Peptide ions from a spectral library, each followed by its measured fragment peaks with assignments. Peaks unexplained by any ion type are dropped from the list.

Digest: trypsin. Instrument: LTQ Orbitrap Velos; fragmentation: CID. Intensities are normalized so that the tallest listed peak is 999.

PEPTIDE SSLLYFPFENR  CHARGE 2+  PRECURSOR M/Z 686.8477
270.144  149 "b3-H2O"
288.155  42 "b3"
373.244  38 "a4"
383.227  42 "b4-H2O"
401.238  197 "b4"
536.308  77 "a5"
546.291  228 "b5-H2O"
564.302  539 "b5"
599.815  97 "y9 2+"
662.324  678 "y5"
693.358  78 "b6-H2O"
711.370  296 "b6"
809.392  999 "y6"
972.457  548 "y7"
1085.546  122 "y8"
Probability correct: 99%

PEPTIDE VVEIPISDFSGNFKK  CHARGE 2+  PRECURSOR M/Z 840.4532
328.186  200 "b3"
342.199  15 "internal VEI"
413.203  22 "internal PISD"
413.275  62 "a4"
441.270  118 "b4"
538.325  17 "b5"
593.340  21 "y5"
620.321  250 "y11 2+"
651.408  18 "b6"
676.862  250 "y12 2+"
680.372  21 "y6"
732.379  46 "y13-H2O 2+"
741.384  170 "y13 2+"
790.918  25 "y14 2+"
827.438  127 "y7"
853.464  13 "b8"
942.469  37 "y8"
1029.499  79 "y9"
1221.625  31 "y11-H2O"
1222.616  44 "y11-NH3"
1239.635  999 "y11"
1352.713  23 "y12"
1481.756  26 "y13"
Probability correct: 99%

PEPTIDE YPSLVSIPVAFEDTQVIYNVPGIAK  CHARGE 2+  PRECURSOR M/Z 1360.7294
485.309  121 "y5"
560.305  34 "b5"
584.371  15 "y6"
597.358  16 "internal PSLVSI"
629.328  26 "b6-H2O"
643.350  39 "y12-NH3 2+"
698.417  26 "y7"
732.428  41 "a7"
742.413  156 "b7-H2O"
760.422  157 "b7"
861.482  128 "y8"
956.551  16 "b9"
974.567  82 "y9"
1073.642  40 "y10"
1302.749  77 "y12"
1417.773  47 "y13"
1418.737  44 "b13"
1546.800  66 "y14"
1647.810  17 "b15"
1693.879  115 "y15"
1746.871  43 "b16"
1764.918  87 "y16"
1842.979  23 "b17-NH3"
1859.981  41 "b17"
1944.013  25 "y18-NH3"
1961.029  999 "y18"
Probability correct: 99%

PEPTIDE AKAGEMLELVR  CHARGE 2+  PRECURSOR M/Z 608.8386
175.119  18 "y1"
200.139  132 "b2"
253.165  36 "b3-H2O"
271.176  62 "b3"
274.187  46 "y2"
328.198  14 "b4"
386.204  12 "internal KAGE"
387.271  146 "y3"
439.228  25 "b5-H2O"
457.240  122 "b5"
516.314  148 "y4"
573.321  114 "y10 2+"
588.280  92 "b6"
599.834  113 "prec-H2O 2+"
629.397  163 "y5"
701.365  86 "b7"
760.438  288 "y6"
830.408  87 "b8"
889.481  72 "y7"
943.488  52 "b9"
946.502  368 "y8"
1017.540  999 "y9"
1042.558  143 "b10"
Probability correct: 99%